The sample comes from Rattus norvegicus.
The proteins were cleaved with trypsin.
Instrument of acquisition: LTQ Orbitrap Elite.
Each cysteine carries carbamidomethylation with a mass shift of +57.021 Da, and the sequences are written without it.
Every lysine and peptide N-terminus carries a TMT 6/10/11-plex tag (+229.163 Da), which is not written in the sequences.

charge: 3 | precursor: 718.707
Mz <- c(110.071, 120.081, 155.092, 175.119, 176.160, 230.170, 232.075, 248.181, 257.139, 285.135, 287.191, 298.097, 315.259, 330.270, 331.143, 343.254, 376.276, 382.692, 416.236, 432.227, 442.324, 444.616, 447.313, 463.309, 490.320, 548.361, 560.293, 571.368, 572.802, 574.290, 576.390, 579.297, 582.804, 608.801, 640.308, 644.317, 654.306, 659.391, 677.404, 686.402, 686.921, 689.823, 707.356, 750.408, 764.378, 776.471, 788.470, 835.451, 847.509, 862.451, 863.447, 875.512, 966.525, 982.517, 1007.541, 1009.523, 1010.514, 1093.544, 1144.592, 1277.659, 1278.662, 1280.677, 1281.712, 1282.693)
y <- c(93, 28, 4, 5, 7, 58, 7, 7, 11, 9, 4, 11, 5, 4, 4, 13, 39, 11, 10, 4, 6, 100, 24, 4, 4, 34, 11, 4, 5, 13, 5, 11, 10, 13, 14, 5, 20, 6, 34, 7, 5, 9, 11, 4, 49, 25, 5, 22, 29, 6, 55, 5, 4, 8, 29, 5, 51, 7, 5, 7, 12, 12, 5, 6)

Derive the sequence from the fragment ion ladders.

The neutral mass of the precursor (m/z 718.707, 3+) is 2153.099 Da.

y fragments, read from the C-terminus, starting with one water and one proton (19.018):
y1 376.276: +357.258 = K(+229.16)
y2 447.313: +71.037 = A
y3 548.361: +101.048 = T
y4 677.404: +129.043 = E
y5 776.471: +99.067 = V
y6 847.509: +71.038 = A
y7 1007.541: +160.032 = C(+57.02)
y8 1144.592: +137.051 = H
Difference between MH+ and the last y ion: 1009.51 = an unread stretch

Take a proton (1.007) as the start and read the b series from the N-terminus:
b1 287.191: +286.184 = G with the terminal +229.16
b2 416.236: +129.045 = E
b3 579.297: +163.061 = Y
b4 707.356: +128.059 = Q
b5 764.378: +57.022 = G
b6 863.447: +99.069 = V
b7 1010.514: +147.067 = F

The spectrum matches GEYQGVFHCAVETAK, whose calculated mass is 2153.098 Da.

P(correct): 99%
Fragment assignments: 110.07: imm(H), 120.08: imm(F), 230.17: intact tag, 232.08: internal-CA, 257.14: internal-FH-CO, 285.14: internal-FH, 287.19: b1, 298.10: internal-HC, 331.14: internal-CAV, 376.28: y1, 416.24: b2, 432.23: internal-QGVF, 447.31: y2, 548.36: y3, 572.80: y8²⁺, 574.29: b8²⁺, 579.30: b3, 654.31: b9²⁺, 659.39: y4-H2O, 677.40: y4, 689.82: b10²⁺, 707.36: b4, 764.38: b5, 776.47: y5, 835.45: a6, 847.51: y6, 863.45: b6, 982.52: a7, 1007.54: y7, 1010.51: b7, 1144.59: y8